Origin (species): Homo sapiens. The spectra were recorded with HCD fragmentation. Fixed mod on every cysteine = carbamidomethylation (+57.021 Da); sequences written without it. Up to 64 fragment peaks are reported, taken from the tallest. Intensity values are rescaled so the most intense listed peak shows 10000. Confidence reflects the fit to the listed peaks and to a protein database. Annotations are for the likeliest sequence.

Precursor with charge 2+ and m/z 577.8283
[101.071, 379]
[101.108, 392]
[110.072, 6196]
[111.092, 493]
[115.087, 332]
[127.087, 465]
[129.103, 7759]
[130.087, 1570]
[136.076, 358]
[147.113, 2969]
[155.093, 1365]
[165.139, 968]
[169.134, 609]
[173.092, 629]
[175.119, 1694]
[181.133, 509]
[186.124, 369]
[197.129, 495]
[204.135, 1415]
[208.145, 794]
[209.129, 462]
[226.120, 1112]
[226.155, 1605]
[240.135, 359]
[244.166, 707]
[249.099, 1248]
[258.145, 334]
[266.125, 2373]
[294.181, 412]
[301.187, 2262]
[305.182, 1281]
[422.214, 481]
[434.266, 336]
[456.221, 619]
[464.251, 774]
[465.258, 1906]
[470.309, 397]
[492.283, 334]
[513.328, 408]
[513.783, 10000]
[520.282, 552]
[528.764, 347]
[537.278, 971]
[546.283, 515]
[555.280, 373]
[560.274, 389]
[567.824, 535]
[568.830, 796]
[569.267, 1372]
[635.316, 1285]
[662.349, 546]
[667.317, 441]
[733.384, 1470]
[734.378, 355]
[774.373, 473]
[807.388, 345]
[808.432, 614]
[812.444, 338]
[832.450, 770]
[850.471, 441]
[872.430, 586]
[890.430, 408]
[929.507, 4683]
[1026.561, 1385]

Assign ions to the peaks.
147.113,y1
204.135,y2
305.182,y3
662.349,y7
733.384,y8
832.450,y9
929.507,y10
465.258,y10²⁺
1026.561,y11
513.783,y11²⁺
226.155,b2
129.103,y1-H2O
130.087,y1-NH3
186.124,y2-H2O
208.145,b2-H2O
209.129,b2-NH3
734.378,b8-NH3
101.108,a1
568.830,precursor-H2O²⁺
169.134,internal PV-CO
197.129,internal PV
240.135,internal VAS-H2O
258.145,internal VAS
294.181,internal PPV

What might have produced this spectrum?
KPPVASNGVTGK
Reliability: near certain, 99%

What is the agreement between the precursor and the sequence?
The m/z should be 577.8300 in theory, so the error is -3.0 ppm.

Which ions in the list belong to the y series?
y1, y2, y3, y7, y8, y9, y10 and y11.

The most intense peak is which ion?
Ion: y11²⁺. m/z: 513.783. Corresponds to the last 11 residues (PPVASNGVTGK), charge 2+.

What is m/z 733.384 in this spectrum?
The peak at m/z 733.384 is the ion y8, which here means the last 8 residues (ASNGVTGK), charge 1+.